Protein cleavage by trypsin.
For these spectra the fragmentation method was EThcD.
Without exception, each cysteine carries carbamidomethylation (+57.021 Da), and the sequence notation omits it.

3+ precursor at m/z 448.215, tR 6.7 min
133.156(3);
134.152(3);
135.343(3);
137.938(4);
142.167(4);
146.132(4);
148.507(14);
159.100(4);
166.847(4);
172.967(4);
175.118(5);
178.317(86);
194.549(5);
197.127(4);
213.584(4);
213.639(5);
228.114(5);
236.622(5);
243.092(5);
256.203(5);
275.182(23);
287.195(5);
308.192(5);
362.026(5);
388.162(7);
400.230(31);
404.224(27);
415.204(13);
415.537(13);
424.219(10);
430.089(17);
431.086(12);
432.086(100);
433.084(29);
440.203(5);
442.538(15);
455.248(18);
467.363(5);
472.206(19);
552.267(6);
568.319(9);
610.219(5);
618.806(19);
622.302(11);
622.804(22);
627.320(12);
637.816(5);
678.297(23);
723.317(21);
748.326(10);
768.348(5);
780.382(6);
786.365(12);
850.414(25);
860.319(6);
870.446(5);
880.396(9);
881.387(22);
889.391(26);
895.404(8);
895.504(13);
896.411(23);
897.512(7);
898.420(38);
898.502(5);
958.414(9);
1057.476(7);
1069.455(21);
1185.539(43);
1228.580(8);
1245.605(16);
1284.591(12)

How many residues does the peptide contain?
The peptide is 11 residues long.

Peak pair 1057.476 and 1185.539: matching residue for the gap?
The difference is 128.063, which corresponds to glutamine (Q), residue mass 128.059.

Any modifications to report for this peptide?
No.

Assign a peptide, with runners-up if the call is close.
1. TRECNNPAPQR (99%)

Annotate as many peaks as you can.
ion	m/z
y1	175.12
y3	400.23
y5	568.32
z1	159.10
z4	455.25
z7	780.38
z9	1069.46
b6^2	388.16
b8^2	472.21
c2	275.18
c3	404.22
c5	678.30
c7	889.39
c9	1057.48
c10	1185.54
precursor-NH3^3	442.54

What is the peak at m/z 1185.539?
Identity of m/z 1185.539: c10 - the first 10 residues (TRECNNPAPQ), charge 1+.

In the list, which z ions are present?
z1, z4, z7 and z9.

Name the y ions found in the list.
y1, y3 and y5.